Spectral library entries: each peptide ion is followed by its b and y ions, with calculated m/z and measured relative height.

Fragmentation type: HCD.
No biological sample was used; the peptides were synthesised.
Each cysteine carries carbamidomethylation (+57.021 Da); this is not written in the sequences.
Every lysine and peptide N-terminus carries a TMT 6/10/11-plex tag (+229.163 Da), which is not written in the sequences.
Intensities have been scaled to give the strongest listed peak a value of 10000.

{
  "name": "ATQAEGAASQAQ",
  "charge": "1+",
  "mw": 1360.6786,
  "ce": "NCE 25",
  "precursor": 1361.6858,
  "ms2": {"301.207": [700, "b1"], "402.255": [800, "b2"], "504.241": [500, "y5"], "530.314": [2300, "b3"], "601.351": [3201, "b4"], "730.393": [6802, "b5"], "761.342": [500, "y8"], "787.415": [2100, "b6"], "832.380": [500, "y9"], "858.452": [7002, "b7"], "929.489": [8901, "b8"], "1016.521": [4399, "b9"], "1061.486": [900, "y11"], "1144.580": [7500, "b10"], "1215.617": [10000, "b11"]}
}

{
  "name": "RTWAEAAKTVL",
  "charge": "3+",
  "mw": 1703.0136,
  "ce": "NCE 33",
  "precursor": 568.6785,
  "ms2": {"372.721": [1666, "b4++"], "437.243": [10000, "b5++"], "472.761": [5000, "b6++"], "508.280": [3333, "b7++"], "516.319": [3333, "y8++"], "686.909": [5000, "b8++"], "689.476": [3333, "y4"], "737.433": [3333, "b9++"], "760.513": [3333, "y5"], "831.550": [3333, "y6"]}
}

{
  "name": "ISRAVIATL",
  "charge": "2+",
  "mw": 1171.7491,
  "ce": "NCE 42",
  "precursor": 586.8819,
  "ms2": {"132.102": [2400, "y1"], "233.150": [4934, "y2"], "329.216": [2134, "b4++"], "343.254": [3066, "b1"], "378.750": [5469, "b5++"], "430.286": [933, "b2"], "435.292": [4800, "b6++"], "470.811": [5469, "b7++"], "521.335": [2267, "b8++"], "587.376": [10000, "y6"], "657.424": [800, "b4"], "743.477": [533, "y7"], "756.493": [2267, "b5"], "830.509": [2400, "y8"], "869.577": [1600, "b6"], "940.614": [1333, "b7"]}
}

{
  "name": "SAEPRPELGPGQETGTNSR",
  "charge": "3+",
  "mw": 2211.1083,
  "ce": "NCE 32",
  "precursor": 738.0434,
  "ms2": {"385.722": [769, "b5++"], "517.282": [6152, "b3"], "635.311": [769, "y6"], "789.410": [769, "b13++"], "839.934": [769, "b14++"], "848.424": [10000, "y16++"]}
}

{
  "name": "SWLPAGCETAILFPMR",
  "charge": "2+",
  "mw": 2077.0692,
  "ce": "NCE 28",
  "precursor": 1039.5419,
  "ms2": {"175.119": [500, "y1"], "317.202": [1400, "b1"], "403.212": [1500, "y3"], "503.282": [3701, "b2"], "550.281": [1000, "y4"], "616.366": [10000, "b3"], "663.365": [400, "y5"], "731.863": [600, "y13++"], "776.449": [200, "y6"], "784.456": [700, "b5"], "788.405": [300, "y14++"], "841.477": [200, "b6"], "847.486": [200, "y7"], "948.534": [600, "y8"], "1130.550": [400, "b8"], "1231.598": [200, "b9"], "1237.607": [300, "y10"], "1294.628": [700, "y11"], "1302.635": [300, "b10"], "1365.665": [400, "y12"], "1415.719": [400, "b11"], "1462.718": [7700, "y13"], "1528.803": [600, "b12"], "1575.802": [800, "y14"], "1675.872": [300, "b13"], "1761.881": [300, "y15"]}
}

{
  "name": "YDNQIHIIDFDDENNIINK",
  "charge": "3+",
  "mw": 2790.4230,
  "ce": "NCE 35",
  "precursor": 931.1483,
  "ms2": {"376.276": [2600, "y1"], "393.234": [700, "b1"], "490.319": [4199, "y2"], "500.756": [7900, "b6++"], "508.260": [1600, "b2"], "557.298": [1801, "b7++"], "594.825": [100, "y8++"], "603.403": [4600, "y3"], "613.840": [700, "b8++"], "622.303": [1300, "b3"], "671.354": [1300, "b9++"], "716.487": [1200, "y4"], "744.888": [100, "b10++"], "750.362": [8101, "b4"], "802.401": [600, "b11++"], "830.530": [700, "y5"], "859.915": [700, "b12++"], "863.446": [10000, "b5"], "924.436": [200, "b13++"], "944.573": [700, "y6"], "981.458": [400, "b14++"], "1000.505": [2300, "b6"], "1038.479": [300, "b15++"], "1073.615": [500, "y7"], "1113.589": [900, "b7"], "1188.642": [600, "y8"], "1226.673": [400, "b8"], "1303.669": [500, "y9"], "1341.700": [300, "b9"], "1450.738": [500, "y10"], "1565.765": [500, "y11"], "1678.849": [400, "y12"], "1791.933": [100, "y13"]}
}

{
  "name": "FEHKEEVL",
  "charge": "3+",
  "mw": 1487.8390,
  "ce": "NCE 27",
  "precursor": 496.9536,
  "ms2": {"132.102": [1034, "y1"], "231.170": [1723, "y2"], "322.174": [1379, "b3++"], "492.290": [345, "y6++"], "500.803": [3792, "b4++"], "506.281": [1034, "b2"], "565.324": [2759, "b5++"], "629.845": [10000, "b6++"], "679.379": [3104, "b7++"], "846.513": [345, "y5"]}
}

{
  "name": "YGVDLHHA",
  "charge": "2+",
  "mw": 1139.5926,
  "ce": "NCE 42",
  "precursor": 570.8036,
  "ms2": {"227.114": [4800, "y2"], "364.173": [300, "y3"], "393.234": [800, "b1"], "450.255": [1000, "b2"], "549.323": [900, "b3"], "664.350": [10000, "b4"], "777.434": [2300, "b5"], "914.493": [400, "b6"]}
}

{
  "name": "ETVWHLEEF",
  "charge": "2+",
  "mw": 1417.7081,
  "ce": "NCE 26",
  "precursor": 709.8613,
  "ms2": {"166.086": [300, "y1"], "295.129": [300, "y2"], "424.171": [300, "y3"], "441.737": [6099, "b5++"], "498.279": [4099, "b6++"], "537.255": [500, "y4"], "559.329": [1000, "b3"], "562.801": [7700, "b7++"], "627.322": [10000, "b8++"], "674.314": [1000, "y5"], "745.408": [2900, "b4"], "860.394": [500, "y6"], "882.467": [2800, "b5"], "995.551": [1200, "b6"], "1124.594": [300, "b7"]}
}

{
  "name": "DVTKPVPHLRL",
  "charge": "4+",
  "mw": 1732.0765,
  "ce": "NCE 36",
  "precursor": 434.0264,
  "ms2": {"269.677": [500, "y4++"], "288.203": [400, "y2"], "318.203": [600, "y5++"], "345.197": [600, "b1"], "401.287": [800, "y3"], "444.266": [500, "b2"], "451.789": [10000, "b4++"], "500.316": [400, "b5++"], "538.346": [1200, "y4"], "545.313": [200, "b3"], "549.850": [1300, "b6++"], "635.399": [2800, "y5"], "831.520": [200, "y7"]}
}

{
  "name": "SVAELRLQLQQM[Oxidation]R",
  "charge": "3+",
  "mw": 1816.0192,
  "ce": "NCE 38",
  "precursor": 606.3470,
  "ms2": {"175.119": [3333, "y1"], "317.202": [833, "b1"], "416.271": [1666, "b2"], "443.271": [2500, "b6++"], "487.308": [2500, "b3"], "563.843": [2500, "b8++"], "601.345": [5000, "y9++"], "616.350": [10000, "b4"], "620.385": [1666, "b9++"], "684.414": [3333, "b10++"], "729.434": [833, "b5"], "748.443": [2500, "b11++"]}
}